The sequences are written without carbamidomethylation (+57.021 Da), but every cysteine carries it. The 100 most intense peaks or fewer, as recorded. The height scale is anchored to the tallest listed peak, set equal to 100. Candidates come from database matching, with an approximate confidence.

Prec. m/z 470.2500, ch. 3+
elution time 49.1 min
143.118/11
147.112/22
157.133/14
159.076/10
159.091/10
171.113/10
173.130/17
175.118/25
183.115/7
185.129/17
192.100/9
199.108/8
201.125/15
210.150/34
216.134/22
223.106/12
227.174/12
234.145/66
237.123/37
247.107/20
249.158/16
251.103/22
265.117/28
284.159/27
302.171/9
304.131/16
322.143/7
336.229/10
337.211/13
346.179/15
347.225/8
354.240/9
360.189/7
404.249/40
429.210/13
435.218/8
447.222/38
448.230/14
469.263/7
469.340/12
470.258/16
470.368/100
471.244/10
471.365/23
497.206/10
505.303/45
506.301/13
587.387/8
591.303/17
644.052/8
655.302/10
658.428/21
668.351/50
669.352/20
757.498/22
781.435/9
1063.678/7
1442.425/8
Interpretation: YSLTYIYTGLSK
How sure: 0.99
Alternative assignments: none
Modified residues: none | Molecular formula: C67H101N13O20 | Precursor mass error: -0.3 ppm | Intensity explained: 37% | Protein: Zinc-alpha-2-glycoprotein (AZGP1, P25311) | Position in protein: 28-39 | Protein's organism: Homo sapiens
Fragment annotation:
| m/z | ion |
|---|---|
| 147.112 | y1 |
| 216.134 | y2-H2O |
| 223.106 | a2 |
| 234.145 | y2 |
| 251.103 | b2 |
| 284.159 | internal SLT-H2O |
| 302.171 | internal SLT |
| 346.179 | b3-H2O |
| 347.225 | y3 |
| 404.249 | y4 |
| 447.222 | b4-H2O |
| 505.303 | y5 |
| 668.351 | y6 |
| 669.352 | y6 iso1 |
| 781.435 | y7 |

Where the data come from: This one is from Homo sapiens. The peptides come from proteins digested with trypsin. Instrument = Q Exactive HF.